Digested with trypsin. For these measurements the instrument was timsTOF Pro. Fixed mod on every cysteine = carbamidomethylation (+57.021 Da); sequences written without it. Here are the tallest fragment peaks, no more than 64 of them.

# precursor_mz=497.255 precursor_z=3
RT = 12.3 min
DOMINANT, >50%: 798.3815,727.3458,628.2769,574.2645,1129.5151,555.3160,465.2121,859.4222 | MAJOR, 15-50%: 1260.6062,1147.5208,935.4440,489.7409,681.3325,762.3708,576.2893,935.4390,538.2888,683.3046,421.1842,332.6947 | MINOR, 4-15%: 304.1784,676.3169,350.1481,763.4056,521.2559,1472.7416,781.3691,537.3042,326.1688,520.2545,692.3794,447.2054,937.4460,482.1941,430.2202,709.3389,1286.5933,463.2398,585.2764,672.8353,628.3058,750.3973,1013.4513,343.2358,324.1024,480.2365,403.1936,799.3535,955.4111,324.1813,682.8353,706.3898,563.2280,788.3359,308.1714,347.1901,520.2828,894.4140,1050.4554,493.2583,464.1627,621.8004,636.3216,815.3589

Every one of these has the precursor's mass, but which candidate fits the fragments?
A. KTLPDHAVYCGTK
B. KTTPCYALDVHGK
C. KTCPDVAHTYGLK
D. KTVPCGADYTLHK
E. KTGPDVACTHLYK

Choose A, KTLPDHAVYCGTK. Totals of matched b and y ions: 15 for A, 2 for B, 2 for C, 2 for D and 2 for E.

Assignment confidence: 99%
Matched peaks: 308.1714 HAV internal, 324.1024 YC internal, 326.1688 LPD internal, 343.2358 b3, 350.1481 PDH internal, 421.1842 PDHA internal, 447.2054 y4-H2O, 465.2121 y4, 520.2545 PDHAV internal, 537.3042 b5-H2O, 538.2888 b5-NH3, 555.3160 b5, 574.2645 y10 2+, 621.8004 b11 2+, 628.2769 y5, 681.3325 y12 2+, 692.3794 b6, 709.3389 y6-H2O, 727.3458 y6, 763.4056 b7, 781.3691 y7-NH3, 798.3815 y7, 935.4390 y8, 1050.4554 y9, 1129.5151 y10-H2O, 1147.5208 y10, 1260.6062 y11